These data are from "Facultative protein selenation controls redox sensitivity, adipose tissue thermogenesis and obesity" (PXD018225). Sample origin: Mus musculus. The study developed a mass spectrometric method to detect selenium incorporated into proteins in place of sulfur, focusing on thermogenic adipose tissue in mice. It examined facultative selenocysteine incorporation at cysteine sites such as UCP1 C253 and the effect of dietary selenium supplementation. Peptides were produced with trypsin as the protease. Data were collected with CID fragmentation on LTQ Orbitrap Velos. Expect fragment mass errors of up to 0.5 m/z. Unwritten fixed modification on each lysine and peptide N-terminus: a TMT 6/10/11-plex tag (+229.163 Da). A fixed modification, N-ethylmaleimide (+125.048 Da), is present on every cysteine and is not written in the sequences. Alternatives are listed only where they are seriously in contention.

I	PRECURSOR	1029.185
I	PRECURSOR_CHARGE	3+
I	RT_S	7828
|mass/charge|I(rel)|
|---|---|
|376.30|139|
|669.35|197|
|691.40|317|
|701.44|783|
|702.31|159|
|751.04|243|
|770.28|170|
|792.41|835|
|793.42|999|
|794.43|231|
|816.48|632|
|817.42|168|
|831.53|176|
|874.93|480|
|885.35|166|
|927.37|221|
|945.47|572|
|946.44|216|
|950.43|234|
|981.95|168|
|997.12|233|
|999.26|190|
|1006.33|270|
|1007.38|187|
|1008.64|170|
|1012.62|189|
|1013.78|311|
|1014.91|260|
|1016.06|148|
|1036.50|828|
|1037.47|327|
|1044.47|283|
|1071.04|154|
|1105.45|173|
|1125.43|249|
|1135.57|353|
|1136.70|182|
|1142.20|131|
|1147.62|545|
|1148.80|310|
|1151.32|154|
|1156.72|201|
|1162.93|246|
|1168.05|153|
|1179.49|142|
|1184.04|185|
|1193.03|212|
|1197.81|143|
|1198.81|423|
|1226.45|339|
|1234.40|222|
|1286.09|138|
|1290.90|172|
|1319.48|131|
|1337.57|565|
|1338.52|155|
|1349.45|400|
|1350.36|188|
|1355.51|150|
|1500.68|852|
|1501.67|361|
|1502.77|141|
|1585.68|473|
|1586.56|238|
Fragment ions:
- 376.30: y1
- 669.35: b10++
- 691.40: b4
- 701.44: y4
- 702.31: y4 isotope
- 751.04: b11++
- 792.41: b5
- 793.42: y11++
- 816.48: y5
- 817.42: y5 isotope
- 874.93: y12++
- 927.37: y6-H2O
- 945.47: y6
- 946.44: y6 isotope
- 1012.62: b15-H2O++
- 1036.50: b7
- 1037.47: b7 isotope
- 1044.47: y7
- 1071.04: b16++
- 1135.57: b17++
- 1147.62: y17++
- 1184.04: b18-H2O++
- 1193.03: b18++
- 1337.57: b10
- 1338.52: b10 isotope
- 1355.51: b21++
- 1500.68: b11
- 1501.67: b11 isotope
- 1585.68: y11
- 1586.56: y11 isotope
Proposed sequence: INSFTPFPGFYPCSEVEDPVEK (90%)
Mods: only the fixed ones; Elemental formula: C138[13C]8H211N27[15N]2O42S; Theoretical neutral mass: 3084.5196 Da; Matched intensity: 62%; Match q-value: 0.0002; Taxon: Mus musculus; Precursor neutral mass: 3084.533 Da; Order not shown by the fragments: I1-F4, P6-F7, P8-F10, P12-E15, P19-E21